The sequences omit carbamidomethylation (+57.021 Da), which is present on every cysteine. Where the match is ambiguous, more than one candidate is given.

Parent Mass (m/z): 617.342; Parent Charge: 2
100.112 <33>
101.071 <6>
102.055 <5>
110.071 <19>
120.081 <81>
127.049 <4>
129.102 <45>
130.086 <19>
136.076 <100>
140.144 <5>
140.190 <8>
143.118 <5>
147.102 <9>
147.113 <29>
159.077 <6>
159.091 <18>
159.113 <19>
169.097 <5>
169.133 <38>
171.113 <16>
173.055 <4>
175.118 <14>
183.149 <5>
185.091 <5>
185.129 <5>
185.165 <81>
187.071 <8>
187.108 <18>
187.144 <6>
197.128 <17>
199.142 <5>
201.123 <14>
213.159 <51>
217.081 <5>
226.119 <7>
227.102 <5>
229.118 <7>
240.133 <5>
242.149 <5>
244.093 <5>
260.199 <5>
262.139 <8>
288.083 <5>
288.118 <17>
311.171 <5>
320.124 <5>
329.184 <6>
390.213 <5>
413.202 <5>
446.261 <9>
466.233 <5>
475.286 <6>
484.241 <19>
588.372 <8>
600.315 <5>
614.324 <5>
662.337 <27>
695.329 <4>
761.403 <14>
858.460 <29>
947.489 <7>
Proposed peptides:
1) VLYPVSEAIDK | near certain
Calculated monoisotopic mass: 1232.6653 Da
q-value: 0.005
Precursor neutral mass: 1232.669 Da
Order not shown by the fragments: V1-L2, S6-E7, A8-I9
Peak assignments:
136.076 → imm Y
185.165 → a2
213.159 → b2
129.102 → y1-H2O
147.113 → y1
858.460 → y8
662.337 → y6
130.086 → y1-NH3
484.241 → PVSEA internal
288.118 → SEA internal
761.403 → y7
446.261 → y4
262.139 → y2
413.202 → PVSE internal
102.055 → imm E

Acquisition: Digestion of the proteins employed trypsin. Spectra were recorded on Q Exactive using HCD fragmentation.